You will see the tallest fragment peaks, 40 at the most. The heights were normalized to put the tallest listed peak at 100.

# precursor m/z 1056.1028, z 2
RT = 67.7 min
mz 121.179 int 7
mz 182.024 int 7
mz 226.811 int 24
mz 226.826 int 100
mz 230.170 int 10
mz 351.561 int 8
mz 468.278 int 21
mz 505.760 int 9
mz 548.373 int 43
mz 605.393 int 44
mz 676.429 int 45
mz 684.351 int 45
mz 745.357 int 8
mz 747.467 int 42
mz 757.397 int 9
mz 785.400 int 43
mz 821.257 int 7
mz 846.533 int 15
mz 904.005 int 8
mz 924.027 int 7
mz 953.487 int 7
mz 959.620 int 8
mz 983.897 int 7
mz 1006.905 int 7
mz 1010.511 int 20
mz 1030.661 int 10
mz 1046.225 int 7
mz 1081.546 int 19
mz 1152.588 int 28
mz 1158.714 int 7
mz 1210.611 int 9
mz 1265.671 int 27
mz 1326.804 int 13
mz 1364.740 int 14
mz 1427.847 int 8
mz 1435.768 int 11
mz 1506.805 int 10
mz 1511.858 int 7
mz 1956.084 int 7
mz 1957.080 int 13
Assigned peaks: y2 +PK(tmtpro) 548.373; y3 +G 605.393; y4 +A 676.429; y5 +A 747.467; y6 +V 846.533; y7 +L 959.620; y8 +A 1030.661; y10 +GA 1158.714; y12 +PA 1326.804; y13 +T 1427.847; b1 +(tmtpro)-Y 468.278; b3 +TD 684.351; b4 +T 785.400; b6 +PA 953.487; b7 +G 1010.511; b8 +A 1081.546; b9 +A 1152.588; b10 +L 1265.671; b11 +V 1364.740; b12 +A 1435.768; b13 +A 1506.805
Sequence: (tmtpro)-YTDTPAGAALVAAGPK(tmtpro)
Probability correct: 0.99
Formula: C83[13C]14H157N19[15N]4O28; Theoretical neutral mass: 2110.1920 Da; Explained intensity: 65%; Bonds covered: 12 of 15; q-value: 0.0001; Neutral mass: 2110.191 Da; Order taken from the database: T2-D3, P5-A6, P15-K16

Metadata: The sample was digested using trypsin. Note that the instrument was Orbitrap Fusion Lumos.